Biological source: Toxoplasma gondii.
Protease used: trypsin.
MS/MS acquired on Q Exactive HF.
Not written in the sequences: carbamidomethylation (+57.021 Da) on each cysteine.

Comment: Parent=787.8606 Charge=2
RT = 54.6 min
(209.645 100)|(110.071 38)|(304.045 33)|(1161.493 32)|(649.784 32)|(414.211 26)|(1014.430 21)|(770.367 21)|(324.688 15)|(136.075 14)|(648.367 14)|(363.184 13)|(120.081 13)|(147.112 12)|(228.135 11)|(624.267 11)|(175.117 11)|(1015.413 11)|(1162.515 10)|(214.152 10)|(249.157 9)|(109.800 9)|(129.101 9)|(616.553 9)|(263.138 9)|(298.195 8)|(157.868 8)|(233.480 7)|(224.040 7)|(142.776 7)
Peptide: IYHFDEPYFTDK (prob. 0.99)
Modifications: none
Calculated mass: 1573.7089 Da
Error: -1.4 ppm
Explained intensity: 47%
Backbone bonds with an ion: 6 of 11
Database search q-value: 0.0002
Protein: Eukaryotic translation initiation factor 3 subunit I (TGME49_289830, A0A125YIM1)
Position in protein: 321-332
Species: Toxoplasma gondii
Precursor neutral mass: 1573.707 Da
Ions assigned: 110.071 (H immonium); 120.081 (F immonium); 129.101 (y_1-H2O); 136.075 (Y immonium); 147.112 (y_1); 249.157 (a_2); 363.184 (y_3); 414.211 (b_3); 624.267 (internal PYFTD); 649.784 (y_10²⁺); 770.367 (y_6); 1014.430 (y_8); 1161.493 (y_9)